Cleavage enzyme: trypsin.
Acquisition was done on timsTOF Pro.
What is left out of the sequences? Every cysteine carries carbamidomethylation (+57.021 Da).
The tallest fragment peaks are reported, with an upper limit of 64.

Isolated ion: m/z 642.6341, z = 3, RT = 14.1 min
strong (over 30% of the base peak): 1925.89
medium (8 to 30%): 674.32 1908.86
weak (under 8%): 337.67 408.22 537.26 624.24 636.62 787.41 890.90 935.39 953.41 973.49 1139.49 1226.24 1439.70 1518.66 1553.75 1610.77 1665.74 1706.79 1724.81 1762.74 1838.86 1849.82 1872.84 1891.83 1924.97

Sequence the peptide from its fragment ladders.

A precursor at m/z 642.6341 with charge 3+ means a neutral mass of 1924.880 Da.

For the y series, read from the C-terminus and start from water plus a proton (19.018):
y? 408.22: +389.20 = a gap that this step does not resolve
y? 537.26: +129.04 = E
y? 674.32: +137.06 = H
y? 787.41: +113.09 = L/I
y? 973.49: +186.08 = W
y? 1439.70: +466.21 = a gap that this step does not resolve
y? 1553.75: +114.05 = N
y? 1610.77: +57.02 = G
y? 1724.81: +114.04 = N
y? 1838.86: +114.05 = N
From: last y ion; to: whole peptide (MH+); difference: 87.03 = S

b series, N-terminal residue first, counted from a proton (1.007):
b? 624.24: +623.23 = a gap that this step does not resolve
b? 953.41: +329.17 = a gap that this step does not resolve
b? 1139.49: +186.08 = W
b? 1518.66: +379.17 = a gap that this step does not resolve
b? 1665.74: +147.08 = F
(MH+ - H2O) less the final b ion: 242.14 = possibly E + L/I, or K + N

Given the precursor mass, the b ion at 624.24 and the y ion at 1439.70 break bonds that are 137.04 apart: H

Reading, N- to C-terminus: SNNGNH[gap 329.17]WLHEF[gap 242.14] (unresolved stretches are given as masses). Mass does not tell L from I, so L stands for either.

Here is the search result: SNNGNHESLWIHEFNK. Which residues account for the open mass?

- ESL: calculated 329.159, observed 329.17
- NK: calculated 242.138, observed 242.14
The peptide's calculated mass is 1924.882 Da.

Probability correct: 0.99
What each peak is: 337.67 y5++; 408.22 y3+; 537.26 y4+; 624.24 b6+; 636.62 precursor-H2O+++; 674.32 y5+; 787.41 y6+; 935.39 b9-H2O+; 953.41 b9+; 973.49 y7+; 1139.49 b10+; 1439.70 y11+; 1518.66 b13+; 1553.75 y12+; 1610.77 y13+; 1665.74 b14+; 1706.79 y14-H2O+; 1724.81 y14+; 1762.74 b15-NH3+; 1838.86 y15+; 1925.89 precursor+